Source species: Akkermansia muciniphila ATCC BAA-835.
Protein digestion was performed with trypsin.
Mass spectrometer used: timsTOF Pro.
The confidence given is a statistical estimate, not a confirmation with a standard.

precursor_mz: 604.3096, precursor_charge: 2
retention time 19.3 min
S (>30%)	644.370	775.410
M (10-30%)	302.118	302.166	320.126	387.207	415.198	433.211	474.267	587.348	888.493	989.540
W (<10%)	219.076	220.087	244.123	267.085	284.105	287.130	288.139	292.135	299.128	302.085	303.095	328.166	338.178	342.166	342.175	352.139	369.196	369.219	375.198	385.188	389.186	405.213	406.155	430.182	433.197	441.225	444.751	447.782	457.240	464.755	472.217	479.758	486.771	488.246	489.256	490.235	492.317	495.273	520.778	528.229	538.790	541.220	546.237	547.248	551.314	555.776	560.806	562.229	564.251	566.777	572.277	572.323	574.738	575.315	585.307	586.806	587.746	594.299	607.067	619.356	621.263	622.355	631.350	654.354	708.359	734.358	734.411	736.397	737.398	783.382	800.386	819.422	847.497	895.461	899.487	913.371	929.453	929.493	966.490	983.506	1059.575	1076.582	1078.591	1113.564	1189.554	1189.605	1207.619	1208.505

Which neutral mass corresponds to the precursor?
It is 1206.605 Da, since (m/z − 1.00728) × 2 gives that value.

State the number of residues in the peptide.
It has 11 residues.

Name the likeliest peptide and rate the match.
MSTIMGIVAER
Certainty: very high

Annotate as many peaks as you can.
219.076 = b(2); 287.130 = y(2)-17; 292.135 = a(3); 302.118 = b(3)-18; 320.126 = b(3); 375.198 = y(3); 405.213 = a(4); 415.198 = b(4)-18; 433.211 = b(4); 444.751 = y(8)(2+); 457.240 = y(4)-17; 474.267 = y(4); 495.273 = y(9)(2+); 538.790 = y(10)(2+); 546.237 = b(5)-18; 564.251 = b(5); 587.348 = y(5); 644.370 = y(6); 734.358 = b(7); 775.410 = y(7); 888.493 = y(8); 989.540 = y(9); 1076.582 = y(10); 1207.619 = prec

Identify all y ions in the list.
y3, y4, y5, y6, y7, y8, y9 and y10.

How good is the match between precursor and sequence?
Referenced to the computed m/z of 604.3123, the error is -4.5 ppm.

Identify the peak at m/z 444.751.
The peak at m/z 444.751 is the ion y(8)(2+), which here means the last 8 residues (IMGIVAER), charge 2+.